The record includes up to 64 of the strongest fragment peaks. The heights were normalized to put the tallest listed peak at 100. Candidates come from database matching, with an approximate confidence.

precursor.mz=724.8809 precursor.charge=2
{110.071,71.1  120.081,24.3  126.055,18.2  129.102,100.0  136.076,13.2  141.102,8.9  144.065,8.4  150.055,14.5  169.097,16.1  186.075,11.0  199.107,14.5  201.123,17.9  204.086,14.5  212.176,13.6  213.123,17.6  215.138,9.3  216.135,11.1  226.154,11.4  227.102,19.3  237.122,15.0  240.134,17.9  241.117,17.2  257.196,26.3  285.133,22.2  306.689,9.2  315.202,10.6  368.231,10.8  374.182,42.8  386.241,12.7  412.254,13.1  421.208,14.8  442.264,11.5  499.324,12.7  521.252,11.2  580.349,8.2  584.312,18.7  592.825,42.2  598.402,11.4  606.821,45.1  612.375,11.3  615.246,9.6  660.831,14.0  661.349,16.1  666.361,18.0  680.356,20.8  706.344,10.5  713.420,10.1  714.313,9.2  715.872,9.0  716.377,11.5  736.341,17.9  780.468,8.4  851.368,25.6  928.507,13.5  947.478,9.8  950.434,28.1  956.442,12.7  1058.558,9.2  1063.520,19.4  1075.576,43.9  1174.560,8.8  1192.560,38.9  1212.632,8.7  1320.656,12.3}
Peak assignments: 237.122 -> y2; 374.182 -> y3; 521.252 -> y4; 736.341 -> y6; 851.368 -> y7; 950.434 -> y8; 1063.520 -> y9; 1192.560 -> y10; 1320.656 -> y11; 660.831 -> y11++; 257.196 -> b2; 386.241 -> b3; 499.324 -> b4; 713.420 -> b6; 928.507 -> b8; 1075.576 -> b9; 1212.632 -> b10; 606.821 -> b10++; 680.356 -> b11++; 1174.560 -> y10-H2O; 368.231 -> b3-H2O; 1058.558 -> b9-NH3; 715.872 -> prec-H2O++; 285.133 -> int(FH); 110.071 -> immonium H; 120.081 -> immonium F; 716.377 -> prec-H2O++ isotope
ID: KKEIVDTNFHFA
ID confidence: very high, 99%
Competing matches: none in contention
Modifications: none; Chemical formula: C67H101N17O19; Theoretical neutral mass: 1447.7460 Da; Mass error: +0.9 ppm; Bonds covered: 10 of 11; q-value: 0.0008; Protein: Plasminogen activator inhibitor 1 RNA-binding protein (LOC103511418, A0A1S3D683); Residues: 188-199; Species: Diaphorina citri; Observed mass: 1447.747 Da

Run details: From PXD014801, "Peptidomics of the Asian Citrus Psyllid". The specimen is from Diaphorina citri. The peptides were not produced by a protease digestion step. Run on Orbitrap Fusion Lumos.